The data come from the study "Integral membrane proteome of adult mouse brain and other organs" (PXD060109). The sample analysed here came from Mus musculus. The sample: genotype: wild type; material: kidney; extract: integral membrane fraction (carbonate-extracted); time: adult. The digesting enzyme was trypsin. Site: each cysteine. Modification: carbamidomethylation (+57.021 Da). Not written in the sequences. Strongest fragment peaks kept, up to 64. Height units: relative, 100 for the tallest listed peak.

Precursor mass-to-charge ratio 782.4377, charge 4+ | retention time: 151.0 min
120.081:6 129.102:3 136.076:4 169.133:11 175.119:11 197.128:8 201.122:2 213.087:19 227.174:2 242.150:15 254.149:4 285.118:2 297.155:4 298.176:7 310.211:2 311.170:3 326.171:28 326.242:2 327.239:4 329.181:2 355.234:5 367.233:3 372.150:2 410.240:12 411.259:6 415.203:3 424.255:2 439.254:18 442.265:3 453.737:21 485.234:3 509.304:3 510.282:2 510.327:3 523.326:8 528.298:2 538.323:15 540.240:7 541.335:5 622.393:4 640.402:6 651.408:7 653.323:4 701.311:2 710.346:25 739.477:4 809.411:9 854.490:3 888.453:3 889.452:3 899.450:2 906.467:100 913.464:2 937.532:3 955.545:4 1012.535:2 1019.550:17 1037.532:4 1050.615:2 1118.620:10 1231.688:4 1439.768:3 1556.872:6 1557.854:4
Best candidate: AGLLSVVVDTLSSNTIPDILVIPVGISYDR
Posterior probability: 99%
Runners-up: none
Modifications: none
Molecular formula: C141H236N34O45
Calculated mass: 3125.7224 Da
Intensity explained: 84%
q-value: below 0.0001
Organism: Mus musculus
Neutral mass: 3125.722 Da
Residues the ladder does not order: A1-L3, L11-I16, P17-L20, S27-D29
Peaks accounted for:
120.081 6 ?
129.102 3 ?
136.076 4 imm(Y)
169.133 11 internal PV-CO
175.119 11 y(1)
197.128 8 internal PV
201.122 2 internal LS
213.087 19 internal PD
227.174 2 internal LL
242.150 15 b(3)
254.149 4 internal PVG
285.118 2 ?
297.155 4 ?
298.176 7 ?
310.211 2 internal VIP
311.170 3 internal NTI-H2O
326.171 28 internal IPD
326.242 2 internal ILV
327.239 4 a(4)
329.181 2 internal NTI
355.234 5 b(4)
367.233 3 internal IPVG
372.150 2 ?
410.240 12 ?
411.259 6 ?
415.203 3 ?
424.255 2 b(5)-H2O
439.254 18 internal IPDI
442.265 3 b(5)
453.737 21 y(8) 2+
485.234 3 ?
509.304 3 ?
510.282 2 y(9) 2+
510.327 3 ?
523.326 8 b(6)-H2O
528.298 2 ?
538.323 15 internal PDILV
540.240 7 y(4)
541.335 5 b(6)
622.393 4 b(7)-H2O
640.402 6 b(7)
651.408 7 internal PDILVI
653.323 4 y(5)
701.311 2 ?
710.346 25 y(6)
739.477 4 b(8)
809.411 9 y(7)
854.490 3 b(9)
888.453 3 y(8)-H2O
889.452 3 ?
899.450 2 ?
906.467 100 y(8)
913.464 2 ?
937.532 3 b(10)-H2O
955.545 4 b(10)
1012.535 2 ?
1019.550 17 y(9)
1037.532 4 ?
1050.615 2 b(11)-H2O
1118.620 10 y(10)
1231.688 4 ?
1439.768 3 b(15)-H2O
1556.872 6 y(14)
1557.854 4 ?